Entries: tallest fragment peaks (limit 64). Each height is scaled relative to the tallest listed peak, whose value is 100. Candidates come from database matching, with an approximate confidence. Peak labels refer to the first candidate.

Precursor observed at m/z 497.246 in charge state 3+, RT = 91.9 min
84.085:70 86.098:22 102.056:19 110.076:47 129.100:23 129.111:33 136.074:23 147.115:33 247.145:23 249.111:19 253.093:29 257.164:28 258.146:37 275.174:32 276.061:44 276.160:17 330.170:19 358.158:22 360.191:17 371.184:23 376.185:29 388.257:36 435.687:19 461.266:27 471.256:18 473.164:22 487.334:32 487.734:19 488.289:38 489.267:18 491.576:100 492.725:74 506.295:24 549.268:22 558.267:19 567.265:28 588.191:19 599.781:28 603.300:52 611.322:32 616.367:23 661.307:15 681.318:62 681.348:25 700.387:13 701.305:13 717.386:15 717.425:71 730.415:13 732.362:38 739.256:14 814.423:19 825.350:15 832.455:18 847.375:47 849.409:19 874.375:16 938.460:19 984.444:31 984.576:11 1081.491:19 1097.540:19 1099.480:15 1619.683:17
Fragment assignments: y1 +K (147.115), y4 +NQV (488.289), y5 +N[+0.9840] (603.300), y6 +E (732.362), y7 +D (847.375), y8 +H (984.444), y8++ (492.725), y9 +I (1097.540), y9++ (549.268), y10++ +T (599.781), y11++ +Y (681.318), b4 (506.295), y4-NH3 (471.256), b3-NH3 (376.185), b4-NH3 (489.267), b6-NH3++ (371.184), b9-NH3 (1099.480), precursor-NH3+++ (491.576), immonium L/I (86.098), immonium E (102.056), immonium Y (136.074)
Suggested sequence: KYTIHDEN[+0.9840]NQVK
Conf.: weak, 60%
Not ruled out: KYTIHDENN[+0.9840]QVK (very weak, 25%); KYTIHDENNQ[+0.9840]VK (very weak, 5%)
The doubt is over which residue is modified.
Protein: Small ribosomal subunit protein uS17 (rpsQ, P66449) | Protein positions: 46-57 | Species: Helicobacter pylori

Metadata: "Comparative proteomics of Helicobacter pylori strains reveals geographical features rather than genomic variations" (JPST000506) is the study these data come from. Recorded for this sample: organism: Helicobacter pylori. Proteolytic enzyme: trypsin.